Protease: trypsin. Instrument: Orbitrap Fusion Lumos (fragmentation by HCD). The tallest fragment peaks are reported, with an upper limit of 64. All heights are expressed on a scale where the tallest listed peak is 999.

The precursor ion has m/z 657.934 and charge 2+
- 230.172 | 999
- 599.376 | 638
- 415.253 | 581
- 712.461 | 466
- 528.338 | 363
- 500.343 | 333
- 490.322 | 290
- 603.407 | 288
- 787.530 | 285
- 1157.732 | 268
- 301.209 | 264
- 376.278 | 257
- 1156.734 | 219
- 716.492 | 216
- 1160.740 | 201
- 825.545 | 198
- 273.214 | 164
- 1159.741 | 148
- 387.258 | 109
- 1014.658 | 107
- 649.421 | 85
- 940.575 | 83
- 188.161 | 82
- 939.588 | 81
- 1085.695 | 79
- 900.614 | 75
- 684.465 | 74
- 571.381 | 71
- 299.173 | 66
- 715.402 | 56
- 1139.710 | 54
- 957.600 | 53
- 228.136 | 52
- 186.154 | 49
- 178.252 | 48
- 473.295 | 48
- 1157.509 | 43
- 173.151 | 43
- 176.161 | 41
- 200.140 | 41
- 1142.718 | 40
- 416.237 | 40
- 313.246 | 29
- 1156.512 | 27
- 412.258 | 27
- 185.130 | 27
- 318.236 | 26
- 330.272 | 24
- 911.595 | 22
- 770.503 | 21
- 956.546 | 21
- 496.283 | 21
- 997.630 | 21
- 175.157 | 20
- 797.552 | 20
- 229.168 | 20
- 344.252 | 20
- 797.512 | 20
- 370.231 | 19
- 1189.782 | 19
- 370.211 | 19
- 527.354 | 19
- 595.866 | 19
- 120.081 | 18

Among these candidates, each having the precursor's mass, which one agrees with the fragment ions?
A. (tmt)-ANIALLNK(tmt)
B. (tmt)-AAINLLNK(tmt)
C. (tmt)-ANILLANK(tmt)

(tmt)-ANIALLNK(tmt), option A. b and y ions matched in the spectrum: 14 for A, 10 for B and 10 for C.

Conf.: firm, 99%
Ion assignments:
int(IA)	185.13
int(NI-CO)	200.14
int(NI)	228.14
cleaved tag	230.17
a1	273.21
int(NIA)	299.17
b1	301.21
y1	376.28
a2	387.26
int(NIAL)	412.26
b2	415.25
y2-NH3	473.30
y2	490.32
a3	500.34
b3	528.34
a4	571.38
b4	599.38
y3	603.41
precursor-NH3(2+)	649.42
a5	684.47
b5	712.46
y4	716.49
y5-NH3	770.50
y5	787.53
a6	797.55
b6	825.55
y6	900.61
a7	911.60
b7	939.59
y7-NH3	997.63
y7	1014.66